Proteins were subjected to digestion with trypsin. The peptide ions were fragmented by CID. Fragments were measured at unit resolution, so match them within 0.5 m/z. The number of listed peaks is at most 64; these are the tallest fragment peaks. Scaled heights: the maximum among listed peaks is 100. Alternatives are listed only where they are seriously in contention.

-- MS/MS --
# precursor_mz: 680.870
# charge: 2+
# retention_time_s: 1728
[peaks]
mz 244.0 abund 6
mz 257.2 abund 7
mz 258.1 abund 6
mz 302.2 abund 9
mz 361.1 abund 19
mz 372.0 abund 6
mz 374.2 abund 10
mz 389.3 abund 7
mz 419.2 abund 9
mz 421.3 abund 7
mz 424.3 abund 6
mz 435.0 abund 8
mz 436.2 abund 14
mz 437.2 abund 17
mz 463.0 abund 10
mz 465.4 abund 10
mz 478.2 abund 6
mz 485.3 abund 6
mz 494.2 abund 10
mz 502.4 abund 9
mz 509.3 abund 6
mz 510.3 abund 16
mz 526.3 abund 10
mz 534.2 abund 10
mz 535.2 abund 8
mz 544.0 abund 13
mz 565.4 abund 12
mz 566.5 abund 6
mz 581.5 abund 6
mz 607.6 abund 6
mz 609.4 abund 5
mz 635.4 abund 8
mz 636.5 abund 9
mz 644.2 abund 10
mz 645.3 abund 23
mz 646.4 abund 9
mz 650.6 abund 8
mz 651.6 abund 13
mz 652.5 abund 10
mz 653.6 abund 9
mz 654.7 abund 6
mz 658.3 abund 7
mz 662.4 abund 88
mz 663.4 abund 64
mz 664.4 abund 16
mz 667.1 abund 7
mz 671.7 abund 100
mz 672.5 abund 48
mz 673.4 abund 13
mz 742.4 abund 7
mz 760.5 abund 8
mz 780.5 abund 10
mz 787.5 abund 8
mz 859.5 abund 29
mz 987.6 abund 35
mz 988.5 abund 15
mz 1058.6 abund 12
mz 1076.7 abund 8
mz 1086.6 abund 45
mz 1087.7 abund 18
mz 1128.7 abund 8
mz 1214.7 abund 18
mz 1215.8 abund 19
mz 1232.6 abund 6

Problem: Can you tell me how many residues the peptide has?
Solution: 11 residues.

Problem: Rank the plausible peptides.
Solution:
1) RQPQYSVQVQK: 99%

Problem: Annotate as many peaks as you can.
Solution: 374.2 y3, 485.3 y4-NH3, 502.4 y4, 510.3 b4, 544.0 b9 2+, 671.7 precursor-H2O 2+, 742.4 b6-H2O, 760.5 b6, 859.5 b7, 987.6 b8, 988.5 b8 iso1, 1058.6 y9-H2O or a9, 1076.7 y9, 1086.6 b9, 1087.7 b9 iso1, 1214.7 b10

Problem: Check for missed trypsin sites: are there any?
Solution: Missed cleavage count: 1; located after R1.

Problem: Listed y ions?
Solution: y3, y4 and y9.